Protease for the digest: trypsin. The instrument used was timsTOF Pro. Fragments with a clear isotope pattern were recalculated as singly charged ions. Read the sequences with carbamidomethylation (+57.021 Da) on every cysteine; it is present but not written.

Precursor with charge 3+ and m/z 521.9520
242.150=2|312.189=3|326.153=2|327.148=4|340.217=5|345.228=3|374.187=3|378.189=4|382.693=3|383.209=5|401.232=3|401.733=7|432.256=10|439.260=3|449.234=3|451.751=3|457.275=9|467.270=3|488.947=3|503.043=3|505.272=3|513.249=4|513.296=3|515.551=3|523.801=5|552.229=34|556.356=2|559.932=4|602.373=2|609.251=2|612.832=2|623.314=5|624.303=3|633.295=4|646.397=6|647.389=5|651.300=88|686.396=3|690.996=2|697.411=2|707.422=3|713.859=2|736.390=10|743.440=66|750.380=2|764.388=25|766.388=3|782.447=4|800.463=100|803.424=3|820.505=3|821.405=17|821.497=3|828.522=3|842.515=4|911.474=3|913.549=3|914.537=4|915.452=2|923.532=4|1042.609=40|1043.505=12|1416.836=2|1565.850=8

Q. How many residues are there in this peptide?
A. 14 residues.

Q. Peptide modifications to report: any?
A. Yes, the peptide bears hydroxyisobutyrylation on K10.

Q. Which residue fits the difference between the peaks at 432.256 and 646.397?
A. The two peaks differ by 214.141; this matches lysine (K) with hydroxyisobutyrylation, residue mass 214.132.

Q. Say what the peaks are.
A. 345.228 -> y3, 432.256 -> y4, 646.397 -> y5, 743.440 -> y6, 800.463 -> y7, 913.549 -> y8, 457.275 -> y8 2+, 552.229 -> b5, 651.300 -> b6, 326.153 -> b6 2+, 764.388 -> b7, 382.693 -> b7 2+, 821.405 -> b8, 782.447 -> y7-H2O, 633.295 -> b6-H2O, 374.187 -> b7-NH3 2+, 736.390 -> a7

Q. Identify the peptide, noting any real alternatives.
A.
  HWGGNVLGPK[hydroxyisobutyryl]SVAR: 0.90

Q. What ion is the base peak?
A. The identity of the m/z 800.463 peak is y7: the last 7 residues (GPKSVAR), charge 1+.

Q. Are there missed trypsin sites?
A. None.